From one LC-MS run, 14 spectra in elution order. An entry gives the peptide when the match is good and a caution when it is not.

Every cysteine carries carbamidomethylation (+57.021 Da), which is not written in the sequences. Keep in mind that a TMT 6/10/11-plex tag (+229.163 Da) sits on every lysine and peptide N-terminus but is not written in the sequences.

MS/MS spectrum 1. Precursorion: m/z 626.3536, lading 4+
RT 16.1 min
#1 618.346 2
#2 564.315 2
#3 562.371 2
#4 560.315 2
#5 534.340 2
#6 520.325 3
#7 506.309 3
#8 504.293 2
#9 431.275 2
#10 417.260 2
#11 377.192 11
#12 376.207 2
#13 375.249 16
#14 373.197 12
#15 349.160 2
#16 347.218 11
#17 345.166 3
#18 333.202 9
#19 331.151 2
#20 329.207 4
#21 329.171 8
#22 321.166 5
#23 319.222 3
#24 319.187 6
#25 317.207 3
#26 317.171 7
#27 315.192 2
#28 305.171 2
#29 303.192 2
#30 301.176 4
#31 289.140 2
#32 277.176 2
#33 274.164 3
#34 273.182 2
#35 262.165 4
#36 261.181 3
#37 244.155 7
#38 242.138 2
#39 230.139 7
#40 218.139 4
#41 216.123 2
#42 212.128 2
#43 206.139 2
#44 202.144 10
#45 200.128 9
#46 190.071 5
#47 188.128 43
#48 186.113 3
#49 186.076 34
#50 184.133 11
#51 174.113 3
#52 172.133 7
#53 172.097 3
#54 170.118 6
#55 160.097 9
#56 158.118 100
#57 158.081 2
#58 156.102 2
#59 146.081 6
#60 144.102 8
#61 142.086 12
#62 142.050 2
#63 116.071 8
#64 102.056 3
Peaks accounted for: none made
Interpretation: no confident match

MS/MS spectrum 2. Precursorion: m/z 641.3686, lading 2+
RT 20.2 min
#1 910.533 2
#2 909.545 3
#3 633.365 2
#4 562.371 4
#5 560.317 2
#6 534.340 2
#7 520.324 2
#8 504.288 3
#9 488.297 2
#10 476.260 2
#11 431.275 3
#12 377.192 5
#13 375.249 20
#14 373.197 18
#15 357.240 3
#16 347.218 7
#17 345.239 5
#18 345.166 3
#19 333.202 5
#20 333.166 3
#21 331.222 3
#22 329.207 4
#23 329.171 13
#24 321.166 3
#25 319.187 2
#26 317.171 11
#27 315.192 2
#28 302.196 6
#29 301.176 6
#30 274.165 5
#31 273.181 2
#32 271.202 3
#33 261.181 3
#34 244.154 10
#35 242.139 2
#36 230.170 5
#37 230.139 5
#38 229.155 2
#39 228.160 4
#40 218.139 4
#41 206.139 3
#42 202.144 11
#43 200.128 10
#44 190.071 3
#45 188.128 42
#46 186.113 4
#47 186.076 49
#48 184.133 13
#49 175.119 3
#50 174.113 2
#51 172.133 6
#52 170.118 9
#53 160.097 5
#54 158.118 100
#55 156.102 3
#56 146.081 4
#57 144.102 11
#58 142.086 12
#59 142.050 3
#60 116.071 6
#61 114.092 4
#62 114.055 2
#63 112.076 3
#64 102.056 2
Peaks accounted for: none made
Interpretation: unidentified

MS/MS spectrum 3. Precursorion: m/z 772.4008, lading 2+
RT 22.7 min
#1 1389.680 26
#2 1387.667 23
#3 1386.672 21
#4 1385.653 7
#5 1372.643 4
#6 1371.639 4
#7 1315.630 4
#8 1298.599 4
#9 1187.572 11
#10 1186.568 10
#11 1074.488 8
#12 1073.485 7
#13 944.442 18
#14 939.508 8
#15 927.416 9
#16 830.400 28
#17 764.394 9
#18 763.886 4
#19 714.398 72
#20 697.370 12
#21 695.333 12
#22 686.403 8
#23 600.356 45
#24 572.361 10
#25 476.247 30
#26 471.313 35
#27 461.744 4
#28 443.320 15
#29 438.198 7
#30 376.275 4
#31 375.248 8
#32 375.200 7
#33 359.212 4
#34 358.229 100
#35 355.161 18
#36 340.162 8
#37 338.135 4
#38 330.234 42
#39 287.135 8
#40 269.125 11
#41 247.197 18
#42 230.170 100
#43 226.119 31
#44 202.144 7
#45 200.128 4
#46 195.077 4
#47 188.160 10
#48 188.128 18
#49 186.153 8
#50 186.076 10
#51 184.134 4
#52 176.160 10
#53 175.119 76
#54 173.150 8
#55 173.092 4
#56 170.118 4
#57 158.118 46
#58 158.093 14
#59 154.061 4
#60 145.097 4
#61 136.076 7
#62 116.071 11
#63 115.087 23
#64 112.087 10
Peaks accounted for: 175.119 y1 +R | 375.200 y3 +AE | 476.247 y4 +T | 830.400 y7 +PQE | 944.442 y8 +N | 1073.485 y9 +E | 1186.568 y10 +L | 358.229 b1 +Q | 471.313 b2 +L | 600.356 b3 +E | 714.398 b4 +N | 939.508 b6 +PQ | 158.093 y1-NH3 | 287.135 y2-NH3 | 927.416 y8-NH3 | 697.370 b4-NH3 | 330.234 a1 | 443.320 a2 | 572.361 a3 | 686.403 a4 | 763.886 parent-NH3^2+ | 145.097 int(TA-CO) | 173.092 int(TA) | 226.119 int(PQ) | 340.162 int(NPQ) | 355.161 int(PQE) | 112.087 imm(R-NH3) | 230.170 cleaved tag | 1074.488 y9 isotope | 1187.572 y10 isotope
Interpretation: QLENPQETAER (0.99)
Chemical formula: C61[13C]4H107N18[15N]O24
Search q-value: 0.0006
Protein's organism: Mus musculus

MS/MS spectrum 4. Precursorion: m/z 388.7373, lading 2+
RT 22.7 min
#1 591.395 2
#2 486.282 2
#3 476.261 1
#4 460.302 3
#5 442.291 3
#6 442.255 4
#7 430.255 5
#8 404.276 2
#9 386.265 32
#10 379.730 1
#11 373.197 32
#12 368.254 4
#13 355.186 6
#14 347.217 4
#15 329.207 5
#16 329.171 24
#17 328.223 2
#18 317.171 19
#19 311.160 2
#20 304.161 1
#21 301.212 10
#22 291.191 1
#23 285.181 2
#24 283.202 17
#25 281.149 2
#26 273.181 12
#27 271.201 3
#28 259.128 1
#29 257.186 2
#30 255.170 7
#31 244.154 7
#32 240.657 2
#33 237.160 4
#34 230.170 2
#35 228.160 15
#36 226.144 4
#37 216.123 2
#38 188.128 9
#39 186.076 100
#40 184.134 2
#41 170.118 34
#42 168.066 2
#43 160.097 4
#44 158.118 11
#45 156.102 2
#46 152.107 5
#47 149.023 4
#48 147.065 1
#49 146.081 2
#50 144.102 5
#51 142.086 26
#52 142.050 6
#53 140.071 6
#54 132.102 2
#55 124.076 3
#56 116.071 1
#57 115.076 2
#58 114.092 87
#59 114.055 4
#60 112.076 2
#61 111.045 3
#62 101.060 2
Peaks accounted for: none made
Interpretation: no reliable match

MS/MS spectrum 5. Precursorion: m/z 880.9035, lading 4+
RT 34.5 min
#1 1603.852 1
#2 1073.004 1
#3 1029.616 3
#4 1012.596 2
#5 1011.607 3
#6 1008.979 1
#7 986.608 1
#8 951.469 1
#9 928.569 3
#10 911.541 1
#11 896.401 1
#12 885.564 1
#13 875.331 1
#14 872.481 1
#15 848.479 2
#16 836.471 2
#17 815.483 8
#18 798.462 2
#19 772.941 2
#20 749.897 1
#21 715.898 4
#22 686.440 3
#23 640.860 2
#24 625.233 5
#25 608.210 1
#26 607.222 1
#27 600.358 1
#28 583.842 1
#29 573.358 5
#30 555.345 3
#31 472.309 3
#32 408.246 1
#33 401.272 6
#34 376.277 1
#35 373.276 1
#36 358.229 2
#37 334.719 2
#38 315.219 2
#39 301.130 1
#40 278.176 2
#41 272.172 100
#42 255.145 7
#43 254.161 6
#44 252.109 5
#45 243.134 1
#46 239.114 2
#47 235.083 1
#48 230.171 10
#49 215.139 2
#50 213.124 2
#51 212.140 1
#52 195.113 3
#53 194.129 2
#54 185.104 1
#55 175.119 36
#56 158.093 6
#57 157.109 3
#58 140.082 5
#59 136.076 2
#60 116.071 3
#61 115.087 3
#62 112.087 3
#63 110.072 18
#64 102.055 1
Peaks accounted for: none made
Interpretation: unknown

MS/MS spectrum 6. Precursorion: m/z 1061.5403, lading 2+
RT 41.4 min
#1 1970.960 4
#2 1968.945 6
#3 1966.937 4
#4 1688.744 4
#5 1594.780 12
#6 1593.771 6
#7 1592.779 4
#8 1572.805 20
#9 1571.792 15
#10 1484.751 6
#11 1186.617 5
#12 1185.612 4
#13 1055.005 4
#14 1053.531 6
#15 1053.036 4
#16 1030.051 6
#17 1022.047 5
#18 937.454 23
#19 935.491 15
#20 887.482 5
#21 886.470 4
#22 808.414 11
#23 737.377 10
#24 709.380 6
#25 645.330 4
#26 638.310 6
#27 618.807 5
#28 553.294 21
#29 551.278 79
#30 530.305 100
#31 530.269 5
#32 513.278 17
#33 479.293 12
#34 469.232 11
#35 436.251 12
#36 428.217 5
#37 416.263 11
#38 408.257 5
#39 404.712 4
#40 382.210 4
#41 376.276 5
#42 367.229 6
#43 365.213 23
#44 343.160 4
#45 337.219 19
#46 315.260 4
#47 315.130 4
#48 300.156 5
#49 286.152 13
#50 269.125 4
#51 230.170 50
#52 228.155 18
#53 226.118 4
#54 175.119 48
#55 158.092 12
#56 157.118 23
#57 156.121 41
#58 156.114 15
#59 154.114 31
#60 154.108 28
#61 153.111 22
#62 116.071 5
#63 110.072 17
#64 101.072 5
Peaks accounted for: none made
Interpretation: not identified

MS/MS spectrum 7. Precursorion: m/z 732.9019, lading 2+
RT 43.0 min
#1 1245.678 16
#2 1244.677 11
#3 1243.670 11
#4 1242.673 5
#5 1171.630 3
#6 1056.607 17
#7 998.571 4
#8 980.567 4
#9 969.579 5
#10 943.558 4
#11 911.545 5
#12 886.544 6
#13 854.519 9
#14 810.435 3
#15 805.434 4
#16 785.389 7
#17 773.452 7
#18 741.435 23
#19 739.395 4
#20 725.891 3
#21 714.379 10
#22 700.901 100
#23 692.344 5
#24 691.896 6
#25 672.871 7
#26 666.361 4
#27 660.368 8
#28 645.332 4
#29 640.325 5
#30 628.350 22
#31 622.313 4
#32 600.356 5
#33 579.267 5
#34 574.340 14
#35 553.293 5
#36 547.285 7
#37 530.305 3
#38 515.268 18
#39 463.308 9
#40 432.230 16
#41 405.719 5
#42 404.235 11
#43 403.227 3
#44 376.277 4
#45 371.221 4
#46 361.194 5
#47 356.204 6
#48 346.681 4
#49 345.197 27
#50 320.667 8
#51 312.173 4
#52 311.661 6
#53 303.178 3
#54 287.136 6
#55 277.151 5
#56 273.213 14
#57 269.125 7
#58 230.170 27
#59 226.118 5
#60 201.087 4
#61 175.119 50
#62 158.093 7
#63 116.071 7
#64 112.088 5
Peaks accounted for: 175.119 y1 +R | 403.227 y3 +VE | 547.285 y5 +GS | 660.368 y6 +L | 773.452 y7 +L | 886.544 y8 +I | 345.197 b1 +D | 432.230 b2 +S | 579.267 b3 +M[+15.9949] | 692.344 b4 +I | 805.434 b5 +L | 158.093 y1-NH3 | 287.136 y2-NH3 | 969.579 y9-CH4SO | 1056.607 y10-CH4SO | 515.268 b3-CH4SO | 628.350 b4-CH4SO | 741.435 b5-CH4SO | 854.519 b6-CH4SO | 911.545 b7-CH4SO | 998.571 b8-CH4SO | 404.235 a2 | 700.901 parent-CH4SO^2+ | 112.088 imm(R-NH3) | 230.170 cleaved tag
Interpretation: DSM[+15.9949]ILLGSVER (0.99)
Chemical formula: C59[13C]4H110N15[15N]O21S
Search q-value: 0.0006
Protein's organism: Mus musculus

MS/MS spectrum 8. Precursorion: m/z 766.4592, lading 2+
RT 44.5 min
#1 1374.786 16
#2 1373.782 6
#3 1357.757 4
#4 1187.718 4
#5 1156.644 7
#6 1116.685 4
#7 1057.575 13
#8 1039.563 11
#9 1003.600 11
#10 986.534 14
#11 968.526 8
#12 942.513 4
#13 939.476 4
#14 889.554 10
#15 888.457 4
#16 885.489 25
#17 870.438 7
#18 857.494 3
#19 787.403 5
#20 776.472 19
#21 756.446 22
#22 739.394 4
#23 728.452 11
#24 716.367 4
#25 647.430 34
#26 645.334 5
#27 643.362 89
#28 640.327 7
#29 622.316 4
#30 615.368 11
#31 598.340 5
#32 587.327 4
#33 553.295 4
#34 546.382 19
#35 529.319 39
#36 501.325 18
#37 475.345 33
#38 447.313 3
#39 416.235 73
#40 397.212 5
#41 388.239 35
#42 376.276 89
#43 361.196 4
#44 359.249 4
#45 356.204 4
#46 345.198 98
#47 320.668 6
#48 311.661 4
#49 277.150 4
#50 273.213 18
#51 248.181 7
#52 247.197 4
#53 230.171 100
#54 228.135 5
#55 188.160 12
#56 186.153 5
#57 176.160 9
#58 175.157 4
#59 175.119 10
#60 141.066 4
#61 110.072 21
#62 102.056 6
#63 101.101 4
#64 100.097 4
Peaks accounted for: 376.276 y1 +K | 475.345 y2 +V | 546.382 y3 +A | 647.430 y4 +T | 776.472 y5 +E | 889.554 y6 +I | 1003.600 y7 +N | 1116.685 y8 +L | 1187.718 y9 +A | 345.198 b1 +D | 416.235 b2 +A | 529.319 b3 +L | 643.362 b4 +N | 756.446 b5 +I | 885.489 b6 +E | 986.534 b7 +T | 1057.575 b8 +A | 1156.644 b9 +V | 359.249 y1-NH3 | 968.526 b7-H2O | 1039.563 b8-H2O | 388.239 a2 | 501.325 a3 | 615.368 a4 | 728.452 a5 | 857.494 a6 | 228.135 int(LN) | 102.056 imm(E) | 230.171 cleaved tag
Interpretation: DALNIETAVK (0.99)
Chemical formula: C62[13C]8H120N14[15N]2O21
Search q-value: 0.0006
Protein's organism: Mus musculus

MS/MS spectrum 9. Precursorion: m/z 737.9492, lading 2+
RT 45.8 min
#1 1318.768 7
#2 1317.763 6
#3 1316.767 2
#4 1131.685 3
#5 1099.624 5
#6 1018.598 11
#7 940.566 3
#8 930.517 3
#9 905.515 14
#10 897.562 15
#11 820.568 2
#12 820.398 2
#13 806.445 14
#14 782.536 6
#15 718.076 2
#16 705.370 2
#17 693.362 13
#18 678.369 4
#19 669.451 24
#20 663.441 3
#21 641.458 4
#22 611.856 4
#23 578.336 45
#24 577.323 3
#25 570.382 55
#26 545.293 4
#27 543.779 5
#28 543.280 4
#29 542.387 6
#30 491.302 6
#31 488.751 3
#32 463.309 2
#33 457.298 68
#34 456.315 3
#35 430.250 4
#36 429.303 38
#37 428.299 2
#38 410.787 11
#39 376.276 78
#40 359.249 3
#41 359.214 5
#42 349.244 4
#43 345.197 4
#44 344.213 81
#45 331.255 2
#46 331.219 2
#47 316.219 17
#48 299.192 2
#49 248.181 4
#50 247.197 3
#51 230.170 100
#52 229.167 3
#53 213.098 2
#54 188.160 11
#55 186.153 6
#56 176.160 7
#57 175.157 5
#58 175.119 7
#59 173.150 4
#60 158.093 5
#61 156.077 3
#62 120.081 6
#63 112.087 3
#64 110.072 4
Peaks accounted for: 376.276 y1 +K | 491.302 y2 +D | 578.336 y3 +S | 693.362 y4 +D | 806.445 y5 +L | 905.515 y6 +V | 1018.598 y7 +I | 1131.685 y8 +I | 344.213 b1 +N | 457.298 b2 +I | 570.382 b3 +I | 669.451 b4 +V | 782.536 b5 +L | 897.562 b6 +D | 1099.624 b8 +SD | 359.249 y1-NH3 | 316.219 a1 | 429.303 a2 | 542.387 a3 | 641.458 a4 | 230.170 cleaved tag
Interpretation: NIIVLDSDK (0.99)
Chemical formula: C60[13C]8H117N13[15N]2O20
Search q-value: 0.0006
Protein's organism: Mus musculus

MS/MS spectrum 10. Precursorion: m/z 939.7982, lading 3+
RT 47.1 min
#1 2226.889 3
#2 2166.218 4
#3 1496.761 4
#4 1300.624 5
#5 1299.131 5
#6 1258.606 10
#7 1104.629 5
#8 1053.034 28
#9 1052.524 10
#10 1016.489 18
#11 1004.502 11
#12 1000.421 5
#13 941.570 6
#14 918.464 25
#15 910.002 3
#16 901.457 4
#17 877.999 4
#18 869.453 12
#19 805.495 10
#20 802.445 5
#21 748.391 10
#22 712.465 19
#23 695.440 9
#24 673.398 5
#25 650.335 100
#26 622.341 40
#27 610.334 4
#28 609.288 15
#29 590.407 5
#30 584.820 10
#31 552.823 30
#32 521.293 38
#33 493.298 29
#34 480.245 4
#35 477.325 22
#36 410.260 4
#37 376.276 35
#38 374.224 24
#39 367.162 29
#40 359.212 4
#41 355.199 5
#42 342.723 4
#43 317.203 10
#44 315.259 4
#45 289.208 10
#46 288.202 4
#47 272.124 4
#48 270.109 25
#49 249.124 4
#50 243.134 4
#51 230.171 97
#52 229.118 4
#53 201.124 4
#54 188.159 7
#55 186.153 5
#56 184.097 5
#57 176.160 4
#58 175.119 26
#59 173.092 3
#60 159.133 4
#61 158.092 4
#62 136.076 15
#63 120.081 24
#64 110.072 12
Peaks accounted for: 175.119 y1 +R | 584.820 y7^2+ | 317.203 b1 +S | 374.224 b2 +G | 521.293 b3 +F | 650.335 b4 +E | 901.457 b7 +PPG | 1016.489 b8 +D | 1258.606 b10 +IE | 158.092 y1-NH3 | 712.465 y4-CH4SO | 941.570 y6-CH4SO | 552.823 y7-CH4SO^2+ | 289.208 a1 | 493.298 a3 | 622.341 a4 | 918.464 parent-CH4SO^3+ | 270.109 int(PGD) | 367.162 int(PPGD) | 480.245 int(PPGDI) | 609.288 int(PPGDIE) | 120.081 imm(F) | 136.076 imm(Y) | 230.171 cleaved tag
Interpretation: SGFEPPGDIEFEDYTQPM[+15.9949]KR (0.80); another sequence or form (0.20)

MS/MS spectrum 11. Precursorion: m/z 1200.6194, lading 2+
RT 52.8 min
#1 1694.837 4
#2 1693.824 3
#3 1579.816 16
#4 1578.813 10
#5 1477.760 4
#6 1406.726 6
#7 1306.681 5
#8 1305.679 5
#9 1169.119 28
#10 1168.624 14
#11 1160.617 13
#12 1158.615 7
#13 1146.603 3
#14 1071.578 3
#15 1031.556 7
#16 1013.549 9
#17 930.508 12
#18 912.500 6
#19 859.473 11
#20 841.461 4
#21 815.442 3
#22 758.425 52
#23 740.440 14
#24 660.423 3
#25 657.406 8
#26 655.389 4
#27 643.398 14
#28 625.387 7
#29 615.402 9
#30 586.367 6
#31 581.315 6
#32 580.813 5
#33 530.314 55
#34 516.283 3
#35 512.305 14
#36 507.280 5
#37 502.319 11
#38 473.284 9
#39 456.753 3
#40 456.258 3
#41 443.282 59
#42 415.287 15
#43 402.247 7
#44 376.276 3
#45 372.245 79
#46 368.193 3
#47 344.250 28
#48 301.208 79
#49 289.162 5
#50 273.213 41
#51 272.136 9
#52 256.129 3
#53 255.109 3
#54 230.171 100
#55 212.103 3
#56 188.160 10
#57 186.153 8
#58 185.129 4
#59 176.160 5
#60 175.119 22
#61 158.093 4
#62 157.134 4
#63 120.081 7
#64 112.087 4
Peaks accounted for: 175.119 y1 +R | 289.162 y2 +N | 402.247 y3 +L | 473.284 y4 +A | 586.367 y5 +L | 657.406 y6 +A | 301.208 b1 +A | 372.245 b2 +A | 443.282 b3 +A | 530.314 b4 +S | 643.398 b5 +L | 758.425 b6 +D | 859.473 b7 +T | 930.508 b8 +A | 1031.556 b9 +T | 158.093 y1-NH3 | 272.136 y2-NH3 | 456.258 y4-NH3 | 740.440 y7-CH4SO | 1071.578 y10-CH4SO | 1158.615 y11-CH4SO | 1305.679 y12-CH4SO | 1406.726 y13-CH4SO | 1477.760 y14-CH4SO | 1578.813 y15-CH4SO | 512.305 b4-H2O | 625.387 b5-H2O | 841.461 b7-H2O | 912.500 b8-H2O | 1013.549 b9-H2O | 1160.617 b10-H2O | 273.213 a1 | 344.250 a2 | 415.287 a3 | 502.319 a4 | 615.402 a5 | 1168.624 parent-CH4SO^2+ | 157.134 int(AL-CO) | 185.129 int(AL) | 112.087 imm(R-NH3) | 120.081 imm(F) | 230.171 cleaved tag | 1169.119 parent-CH4SO^2+ isotope | 1306.681 y12-CH4SO isotope | 1579.816 y15-CH4SO isotope
Interpretation: AAASLDTATFSTTEM[+15.9949]ALALNR (0.99)
Chemical formula: C99[13C]4H171N26[15N]O36S
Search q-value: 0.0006
Protein's organism: Mus musculus

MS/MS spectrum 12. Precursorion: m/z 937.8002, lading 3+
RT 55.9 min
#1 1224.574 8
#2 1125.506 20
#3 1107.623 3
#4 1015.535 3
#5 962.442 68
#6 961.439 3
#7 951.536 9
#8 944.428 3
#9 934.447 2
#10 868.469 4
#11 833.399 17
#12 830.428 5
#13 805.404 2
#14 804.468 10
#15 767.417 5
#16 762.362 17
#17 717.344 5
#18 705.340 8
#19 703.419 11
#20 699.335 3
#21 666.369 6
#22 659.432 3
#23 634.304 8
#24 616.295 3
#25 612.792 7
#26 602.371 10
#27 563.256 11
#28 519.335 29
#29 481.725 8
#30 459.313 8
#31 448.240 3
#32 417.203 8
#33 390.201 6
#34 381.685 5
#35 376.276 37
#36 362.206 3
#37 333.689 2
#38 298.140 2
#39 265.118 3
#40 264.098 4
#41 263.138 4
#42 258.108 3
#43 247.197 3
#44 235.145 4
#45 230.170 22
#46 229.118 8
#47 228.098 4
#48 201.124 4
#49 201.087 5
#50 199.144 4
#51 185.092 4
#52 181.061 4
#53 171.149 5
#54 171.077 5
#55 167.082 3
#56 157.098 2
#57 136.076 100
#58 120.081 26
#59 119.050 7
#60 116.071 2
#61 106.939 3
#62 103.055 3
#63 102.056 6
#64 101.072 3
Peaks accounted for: none made
Interpretation: unknown

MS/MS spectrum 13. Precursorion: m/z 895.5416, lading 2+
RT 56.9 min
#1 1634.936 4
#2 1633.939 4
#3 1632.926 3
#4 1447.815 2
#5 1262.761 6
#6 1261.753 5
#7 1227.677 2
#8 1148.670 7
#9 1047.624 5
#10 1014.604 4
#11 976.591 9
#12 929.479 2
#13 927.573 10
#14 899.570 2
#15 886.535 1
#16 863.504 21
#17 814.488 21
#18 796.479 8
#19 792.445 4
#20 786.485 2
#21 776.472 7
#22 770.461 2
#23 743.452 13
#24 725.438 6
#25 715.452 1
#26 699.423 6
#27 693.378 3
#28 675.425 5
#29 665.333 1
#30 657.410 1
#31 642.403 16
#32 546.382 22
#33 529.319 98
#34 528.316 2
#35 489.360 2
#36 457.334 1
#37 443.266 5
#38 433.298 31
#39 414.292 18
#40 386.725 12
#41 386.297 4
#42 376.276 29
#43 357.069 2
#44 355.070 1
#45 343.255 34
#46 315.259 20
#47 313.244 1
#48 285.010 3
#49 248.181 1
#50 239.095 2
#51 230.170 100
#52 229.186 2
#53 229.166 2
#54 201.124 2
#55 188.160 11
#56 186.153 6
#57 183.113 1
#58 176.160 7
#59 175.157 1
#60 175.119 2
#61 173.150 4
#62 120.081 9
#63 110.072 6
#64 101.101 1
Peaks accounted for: 376.276 y1 +K | 433.298 y2 +G | 546.382 y3 +L | 675.425 y4 +E | 776.472 y5 +T | 863.504 y6 +S | 976.591 y7 +I | 1047.624 y8 +A | 1148.670 y9 +T | 1261.753 y10 +I | 1447.815 y12 +AD | 343.255 b1 +L | 414.292 b2 +A | 529.319 b3 +D | 642.403 b4 +I | 743.452 b5 +T | 814.488 b6 +A | 927.573 b7 +I | 1014.604 b8 +S | 657.410 y4-H2O | 725.438 b5-H2O | 796.479 b6-H2O | 315.259 a1 | 386.297 a2 | 715.452 a5 | 886.535 parent-H2O^2+ | 183.113 int(IS-H2O) | 201.124 int(IS) | 230.170 cleaved tag | 1262.761 y10 isotope
Interpretation: LADITAISTELGK (0.99)
Chemical formula: C74[13C]8H142N16[15N]2O25
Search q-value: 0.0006
Protein's organism: Mus musculus

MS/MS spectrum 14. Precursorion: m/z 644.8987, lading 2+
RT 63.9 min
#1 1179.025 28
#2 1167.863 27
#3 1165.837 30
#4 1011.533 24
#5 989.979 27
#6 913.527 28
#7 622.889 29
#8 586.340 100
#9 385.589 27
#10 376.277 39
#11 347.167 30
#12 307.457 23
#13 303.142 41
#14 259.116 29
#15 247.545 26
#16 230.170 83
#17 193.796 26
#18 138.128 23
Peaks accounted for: none made
Interpretation: unassigned

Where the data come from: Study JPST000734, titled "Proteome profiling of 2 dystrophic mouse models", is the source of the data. Species of origin: Mus musculus. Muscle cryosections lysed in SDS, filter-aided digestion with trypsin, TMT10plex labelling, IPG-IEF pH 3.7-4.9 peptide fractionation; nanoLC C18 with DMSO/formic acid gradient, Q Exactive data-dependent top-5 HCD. Conditions of this sample: strain: C57BL/6 background; material: tibialis anterior muscle; health: mixed: healthy and Duchenne muscular dystrophy models; time: 80 weeks of age; multiplexed genotypes: wild type, mdx, mdx52 (3 mice each); fraction: IEF fraction 34. Protease for the digest: trypsin. Acquisition details: instrument Q Exactive, fragmentation HCD.